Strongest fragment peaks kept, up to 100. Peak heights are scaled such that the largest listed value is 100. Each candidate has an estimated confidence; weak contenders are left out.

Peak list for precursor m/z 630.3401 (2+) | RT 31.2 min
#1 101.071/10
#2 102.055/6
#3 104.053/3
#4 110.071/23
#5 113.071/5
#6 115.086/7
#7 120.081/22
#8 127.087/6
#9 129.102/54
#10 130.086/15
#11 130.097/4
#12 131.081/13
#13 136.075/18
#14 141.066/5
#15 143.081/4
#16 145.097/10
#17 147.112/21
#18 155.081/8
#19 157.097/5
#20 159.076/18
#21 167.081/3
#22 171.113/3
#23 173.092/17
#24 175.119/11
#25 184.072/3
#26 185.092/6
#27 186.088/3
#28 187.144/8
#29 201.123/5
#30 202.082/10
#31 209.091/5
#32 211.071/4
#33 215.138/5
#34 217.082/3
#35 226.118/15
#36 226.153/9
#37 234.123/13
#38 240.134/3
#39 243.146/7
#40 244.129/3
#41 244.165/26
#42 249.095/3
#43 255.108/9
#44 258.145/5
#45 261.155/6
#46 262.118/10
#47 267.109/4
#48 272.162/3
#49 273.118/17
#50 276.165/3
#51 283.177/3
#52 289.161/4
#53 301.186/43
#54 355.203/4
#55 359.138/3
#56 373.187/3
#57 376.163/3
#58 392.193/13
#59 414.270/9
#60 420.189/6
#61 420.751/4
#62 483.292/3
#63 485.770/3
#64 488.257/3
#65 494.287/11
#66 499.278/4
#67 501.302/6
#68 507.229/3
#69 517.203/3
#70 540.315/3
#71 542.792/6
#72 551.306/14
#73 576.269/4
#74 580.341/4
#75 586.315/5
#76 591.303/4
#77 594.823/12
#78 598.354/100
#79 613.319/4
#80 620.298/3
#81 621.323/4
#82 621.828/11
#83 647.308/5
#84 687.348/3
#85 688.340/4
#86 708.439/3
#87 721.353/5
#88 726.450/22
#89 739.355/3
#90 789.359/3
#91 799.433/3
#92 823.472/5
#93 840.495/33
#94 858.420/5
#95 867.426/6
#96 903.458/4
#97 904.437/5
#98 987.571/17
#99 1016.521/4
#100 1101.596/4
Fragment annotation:
120.081,imm F
127.087,int GP-CO
129.102,y1-H2O
130.086,y1-NH3
131.081,a2
141.066,b2-H2O
147.112,y1
155.081,int GP
157.097,int PS-CO
159.076,b2
167.081,int PS-H2O
171.113,int IG
184.072,int SN-H2O
185.092,int PS
201.123,int SI
202.082,int SN
226.153,y2-H2O
234.123,int NF-CO
240.134,int SIG-H2O
243.146,int NK
244.165,y2
255.108,b3-H2O
258.145,int SIG
262.118,int NF
273.118,b3
283.177,y3-H2O
301.186,y3
376.163,int NFN
392.193,a4
414.270,y4
420.189,b4
420.751,y8++
483.292,y5-H2O
485.770,y9-NH3++
494.287,y9++
501.302,y5
517.203,b5-NH3
542.792,y10-NH3++
551.306,y10++
580.341,y6-H2O
586.315,y11-NH3++
594.823,y11++
598.354,y6
621.828,prec-NH3++
708.439,y7-H2O
726.450,y7
823.472,y8-NH3
840.495,y8
987.571,y9
1016.521,b10
1101.596,y10
Likeliest peptide: ASNFNKPSIGPK
Confidence: almost certain, 99%
PTMs: none; Formula: C56H90N16O17; Theoretical neutral mass: 1258.6670 Da; Error: -1.1 ppm; Organism: Drosophila melanogaster; Neutral mass: 1258.666 Da; Residues the ladder does not order: none

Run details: organism=Drosophila melanogaster. enzyme=trypsin. Precursors were fragmented using HCD; instrument: Q Exactive.